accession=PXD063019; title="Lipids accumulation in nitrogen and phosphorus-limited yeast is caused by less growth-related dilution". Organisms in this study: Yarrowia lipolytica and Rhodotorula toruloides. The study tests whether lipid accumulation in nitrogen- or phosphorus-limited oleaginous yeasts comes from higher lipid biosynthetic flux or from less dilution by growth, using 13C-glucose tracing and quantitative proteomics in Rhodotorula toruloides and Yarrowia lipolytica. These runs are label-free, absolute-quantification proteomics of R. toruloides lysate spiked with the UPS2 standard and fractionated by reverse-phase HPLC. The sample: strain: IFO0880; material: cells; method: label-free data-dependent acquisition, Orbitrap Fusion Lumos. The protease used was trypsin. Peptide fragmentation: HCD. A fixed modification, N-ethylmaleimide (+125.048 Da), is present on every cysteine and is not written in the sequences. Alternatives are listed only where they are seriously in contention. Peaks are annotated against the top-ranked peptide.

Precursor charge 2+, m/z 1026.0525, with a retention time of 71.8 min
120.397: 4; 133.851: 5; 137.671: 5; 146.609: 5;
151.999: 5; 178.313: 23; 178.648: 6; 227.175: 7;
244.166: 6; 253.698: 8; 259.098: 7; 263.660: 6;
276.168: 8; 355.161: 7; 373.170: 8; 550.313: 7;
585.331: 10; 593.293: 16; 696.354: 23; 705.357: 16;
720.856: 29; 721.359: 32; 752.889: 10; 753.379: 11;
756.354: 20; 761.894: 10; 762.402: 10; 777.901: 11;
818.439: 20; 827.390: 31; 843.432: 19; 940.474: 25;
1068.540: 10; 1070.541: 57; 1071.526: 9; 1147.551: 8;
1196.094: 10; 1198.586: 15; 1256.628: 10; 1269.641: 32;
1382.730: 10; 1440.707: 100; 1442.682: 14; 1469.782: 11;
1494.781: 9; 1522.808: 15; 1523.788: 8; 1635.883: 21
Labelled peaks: y2 +PK at 244.166 | y10 at 1070.541 | y11 +Q at 1198.586 | y12 +A at 1269.641 | y13 +L at 1382.730 | b2 +LI at 227.175
Proposed peptides:
#1 LILAGNSLAQPDVIASDEPK - 90%
Modified residues: none | Calculated monoisotopic mass: 2050.0946 Da | Mass error: -2.0 ppm | Bonds covered: 6 of 19 | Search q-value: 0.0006 | Precursor neutral mass: 2050.090 Da
Another precursor seems to contribute: GNATTLREPPLGDSILPSSTQLAYSTETR [z=3] - y2 at 276.168 | y5 at 593.293 | y6 at 756.354 | y7 at 827.390 | b8 at 843.432 | y8 at 940.474 | y9 at 1068.540 | y13 at 1440.707 | b16 at 1635.883